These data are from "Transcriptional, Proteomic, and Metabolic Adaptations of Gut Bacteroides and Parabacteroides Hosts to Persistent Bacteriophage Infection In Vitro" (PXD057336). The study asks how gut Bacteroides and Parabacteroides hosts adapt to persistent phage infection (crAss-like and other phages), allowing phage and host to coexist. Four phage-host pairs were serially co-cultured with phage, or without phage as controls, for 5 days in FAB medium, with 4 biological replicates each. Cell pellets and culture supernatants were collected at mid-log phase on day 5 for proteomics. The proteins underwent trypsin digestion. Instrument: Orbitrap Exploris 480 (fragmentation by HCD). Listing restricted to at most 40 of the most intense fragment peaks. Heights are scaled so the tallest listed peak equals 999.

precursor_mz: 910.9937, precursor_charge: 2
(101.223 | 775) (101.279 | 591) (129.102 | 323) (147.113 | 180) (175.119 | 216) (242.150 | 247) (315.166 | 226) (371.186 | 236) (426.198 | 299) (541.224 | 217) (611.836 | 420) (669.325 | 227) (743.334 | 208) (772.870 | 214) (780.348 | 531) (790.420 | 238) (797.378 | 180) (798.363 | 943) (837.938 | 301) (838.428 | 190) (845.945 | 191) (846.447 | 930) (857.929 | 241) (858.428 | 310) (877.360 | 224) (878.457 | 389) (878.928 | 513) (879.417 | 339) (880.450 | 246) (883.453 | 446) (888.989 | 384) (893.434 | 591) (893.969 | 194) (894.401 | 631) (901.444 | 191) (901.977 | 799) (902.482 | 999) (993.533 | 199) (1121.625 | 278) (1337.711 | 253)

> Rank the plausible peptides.
* IQELTDKIYREGVEK	almost certain, 99%

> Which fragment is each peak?
  147.113 y1
  880.450 y7
  993.533 y8
  1121.625 y9
  1337.711 y11
  790.420 y13(2+)
  242.150 b2
  837.938 b14(2+)
  129.102 y1-18
  901.977 parent-18(2+)
  902.482 parent-17(2+)